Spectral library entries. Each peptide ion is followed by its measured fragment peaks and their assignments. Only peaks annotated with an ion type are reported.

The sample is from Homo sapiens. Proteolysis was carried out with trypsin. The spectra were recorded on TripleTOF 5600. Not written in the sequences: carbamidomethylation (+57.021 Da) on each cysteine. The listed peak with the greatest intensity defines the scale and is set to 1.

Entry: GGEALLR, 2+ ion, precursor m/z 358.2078
86.095 : 0.27 Imm-L/I, 216.095 : 0.17 a3, 244.093 : 0.30 b3, 288.201 : 0.80 y2, 297.117 : 0.54 b4-H2O, 315.129 : 0.11 b4, 349.202 : 0.22 precursor-H2O^2+, 401.286 : 0.38 y3, 410.207 : 0.16 b5-H2O, 472.324 : 1.00 y4,
601.369 : 0.17 y5
Confidence in the match: 0.95

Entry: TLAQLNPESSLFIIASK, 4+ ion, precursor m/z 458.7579
187.142 : 0.12 a2, 197.125 : 0.15 b2-H2O, 215.135 : 0.19 b2, 234.141 : 0.22 y2, 305.185 : 0.40 y3, 314.135 : 0.10 int(PES), 414.233 : 0.27 b4, 418.265 : 1.00 y4, 435.226 : 0.11 int(SSLF), 531.350 : 0.36 y5,
596.335 : 0.15 y11^2+, 641.356 : 0.16 b6, 661.320 : 0.16 int(PESSLF), 965.577 : 0.20 y9
Confidence in the match: 0.99

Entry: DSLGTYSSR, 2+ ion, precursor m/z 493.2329
86.096 : 0.16 Imm-L/I, 175.071 : 0.07 a2, 203.068 : 0.07 b2, 298.143 : 0.11 b3-H2O, 349.186 : 0.08 y3, 383.206 : 0.06 y7-H2O^2+, 456.210 : 0.03 b5-H2O, 484.237 : 0.05 precursor-H2O^2+, 512.253 : 0.18 y4, 613.291 : 0.13 y5,
652.314 : 0.06 y6-H2O, 670.315 : 1.00 y6, 783.414 : 0.08 y7
Confidence in the match: 0.99

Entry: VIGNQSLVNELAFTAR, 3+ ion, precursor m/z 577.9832
86.093 : 0.14 Imm-L/I, 213.156 : 0.05 b2, 246.153 : 0.05 y2, 347.201 : 0.17 y3, 494.274 : 0.51 y4, 565.312 : 1.00 y5, 581.310 : 0.07 b6-H2O, 678.399 : 0.33 y6, 694.390 : 0.07 b7-H2O, 695.374 : 0.08 b7-NH3,
712.403 : 0.14 b7, 807.421 : 0.06 y7, 811.468 : 0.06 b8, 921.483 : 0.27 y8, 1020.545 : 0.05 y9, 1037.537 : 0.05 b10-NH3, 1054.555 : 0.10 b10
Confidence in the match: 0.99